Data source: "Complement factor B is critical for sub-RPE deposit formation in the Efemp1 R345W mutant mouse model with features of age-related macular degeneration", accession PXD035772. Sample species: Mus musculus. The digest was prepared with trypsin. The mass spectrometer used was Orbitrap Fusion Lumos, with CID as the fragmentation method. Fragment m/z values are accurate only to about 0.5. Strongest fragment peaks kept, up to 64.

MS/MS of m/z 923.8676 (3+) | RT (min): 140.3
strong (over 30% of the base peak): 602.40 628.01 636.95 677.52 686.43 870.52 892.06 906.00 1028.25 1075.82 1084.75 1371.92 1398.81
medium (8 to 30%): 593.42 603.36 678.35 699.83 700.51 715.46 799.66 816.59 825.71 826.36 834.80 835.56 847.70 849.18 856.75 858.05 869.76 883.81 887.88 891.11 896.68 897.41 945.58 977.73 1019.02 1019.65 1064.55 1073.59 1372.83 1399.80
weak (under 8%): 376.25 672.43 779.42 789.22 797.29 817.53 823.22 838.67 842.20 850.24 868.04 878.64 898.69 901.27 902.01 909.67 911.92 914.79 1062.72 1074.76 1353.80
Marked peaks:
376.25 → y1 +K[TMT6plex]
602.40 → y3 +PE
715.46 → y4 +I
816.59 → y5 +T
945.58 → y6 +E
1073.59 → y7 +Q
1398.81 → y10 +PEV
699.83 → y10²⁺
593.42 → b7²⁺
636.95 → b8²⁺ +S
1371.92 → b9 +V
686.43 → b9²⁺
799.66 → b11²⁺ +PE
849.18 → b12²⁺ +V
977.73 → b14²⁺ +QE
1028.25 → b15²⁺ +T
1084.75 → b16²⁺ +I
1353.80 → b9-H2O
677.52 → b9-H2O²⁺
1019.02 → b15-H2O²⁺
1075.82 → b16-H2O²⁺
603.36 → y3+i
817.53 → y5+i
1074.76 → y7+i
1372.83 → b9+i
1399.80 → y10+i
Assignment: [TMT6plex]-K[TMT6plex]PEATTVSVPEVQETIPEK[TMT6plex] (high, 99%)
Calculated monoisotopic mass: 2768.5780 Da | Error: +1.1 ppm | Share of listed intensity explained: 59% | Backbone bonds with an ion: 10 of 18 | Source protein: Titin (Ttn, A2ASS6) | Measured neutral mass: 2768.581 Da | Residues whose order the peaks leave open: K1-V7, P10-E11, P17-E18